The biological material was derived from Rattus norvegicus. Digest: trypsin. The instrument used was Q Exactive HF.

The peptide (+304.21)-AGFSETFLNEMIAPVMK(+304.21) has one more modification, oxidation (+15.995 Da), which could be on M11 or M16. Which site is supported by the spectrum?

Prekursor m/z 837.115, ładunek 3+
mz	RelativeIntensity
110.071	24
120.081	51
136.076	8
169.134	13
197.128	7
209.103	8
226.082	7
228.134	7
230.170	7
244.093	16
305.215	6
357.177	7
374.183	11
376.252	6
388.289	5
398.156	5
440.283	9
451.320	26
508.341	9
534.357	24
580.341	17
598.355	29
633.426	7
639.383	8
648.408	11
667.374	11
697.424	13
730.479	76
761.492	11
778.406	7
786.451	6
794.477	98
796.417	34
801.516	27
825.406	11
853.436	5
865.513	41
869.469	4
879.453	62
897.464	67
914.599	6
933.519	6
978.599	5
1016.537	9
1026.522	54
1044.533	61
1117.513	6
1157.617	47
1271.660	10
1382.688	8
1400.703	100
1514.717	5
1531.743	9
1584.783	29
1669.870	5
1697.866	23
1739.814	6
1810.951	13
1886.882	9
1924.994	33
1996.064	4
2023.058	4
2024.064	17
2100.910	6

Agreement with y2 at 598.355, y4 at 794.477 and y5 at 865.513 is found for M16 but not for M11. Result: site M16, (+304.21)-AGFSETFLNEMIAPVM(+15.99)K(+304.21).

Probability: 0.99
Explained peaks: 120.081 = immonium F | 169.134 = internal-PV-CO | 197.128 = internal-PV | 226.082 = internal-NE-H2O | 228.134 = internal-LN | 244.093 = internal-NE | 305.215 = tag ion | 357.177 = internal-LNE | 376.252 = b1 | 451.320 = y1 | 534.357 = y2-CH4SO | 580.341 = b3 | 598.355 = y2 | 633.426 = y3-CH4SO | 639.383 = a4 | 667.374 = b4 | 697.424 = y3 | 730.479 = y4-CH4SO | 778.406 = b5-H2O | 794.477 = y4 | 796.417 = b5 | 801.516 = y5-CH4SO | 865.513 = y5 | 869.469 = a6 | 879.453 = b6-H2O | 897.464 = b6 | 914.599 = y6-CH4SO | 978.599 = y6 | 1016.537 = a7 | 1026.522 = b7-H2O | 1044.533 = b7 | 1157.617 = b8 | 1271.660 = b9 | 1382.688 = b10-H2O | 1400.703 = b10 | 1514.717 = b11-NH3 | 1531.743 = b11 | 1697.866 = b13-H2O